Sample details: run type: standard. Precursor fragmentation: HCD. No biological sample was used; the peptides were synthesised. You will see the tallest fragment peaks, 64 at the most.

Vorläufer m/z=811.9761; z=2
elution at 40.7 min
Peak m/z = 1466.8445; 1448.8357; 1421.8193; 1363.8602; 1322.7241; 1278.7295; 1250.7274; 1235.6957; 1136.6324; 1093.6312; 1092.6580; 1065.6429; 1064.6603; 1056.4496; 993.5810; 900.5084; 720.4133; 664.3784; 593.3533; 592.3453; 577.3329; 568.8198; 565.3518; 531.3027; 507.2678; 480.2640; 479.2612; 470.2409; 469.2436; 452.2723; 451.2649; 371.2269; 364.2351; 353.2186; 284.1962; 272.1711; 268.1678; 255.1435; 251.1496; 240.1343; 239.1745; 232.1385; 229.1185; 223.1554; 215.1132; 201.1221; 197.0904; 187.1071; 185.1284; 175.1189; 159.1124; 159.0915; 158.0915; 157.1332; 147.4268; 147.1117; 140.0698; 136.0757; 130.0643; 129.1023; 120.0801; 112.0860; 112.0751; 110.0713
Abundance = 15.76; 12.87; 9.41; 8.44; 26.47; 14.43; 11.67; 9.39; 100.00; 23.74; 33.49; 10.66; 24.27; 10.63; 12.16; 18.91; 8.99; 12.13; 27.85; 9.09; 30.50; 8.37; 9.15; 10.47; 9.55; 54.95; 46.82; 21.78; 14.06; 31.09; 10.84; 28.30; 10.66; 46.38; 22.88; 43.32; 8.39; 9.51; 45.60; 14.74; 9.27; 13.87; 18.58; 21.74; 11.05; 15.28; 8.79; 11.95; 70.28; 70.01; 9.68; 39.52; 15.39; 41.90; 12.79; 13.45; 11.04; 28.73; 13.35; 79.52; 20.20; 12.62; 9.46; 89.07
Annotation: 112.0860 Imm-R-17, 157.1332 a2, 158.0915 y1-17, 159.0915 Imm-W, 159.1124 int(VS-28), 175.1189 y1, 185.1284 b2, 187.1071 int(VS), 215.1132 y2-17, 232.1385 y2, 284.1962 b3, 353.2186 b4-18, 371.2269 b4, 531.3027 y4, 568.8198 y10-17(2+), 577.3329 y10(2+), 900.5084 y8, 993.5810 b10, 1064.6603 a11, 1092.6580 b11, 1136.6324 y10-17, 1235.6957 y11-17, 1250.7274 a12, 1278.7295 b12, 1322.7241 y12-17, 1448.8357 b14
Sequences that fit:
* ALVSVPRAQAVWLGR [firm]
Mods: none | Formula: C74H123N23O18 | Monoisotopic mass: 1621.9416 Da | Share of listed intensity explained: 46% | Observed mass: 1621.938 Da | Stretches of unproven order: A1-L2, P6-R7, A8-A10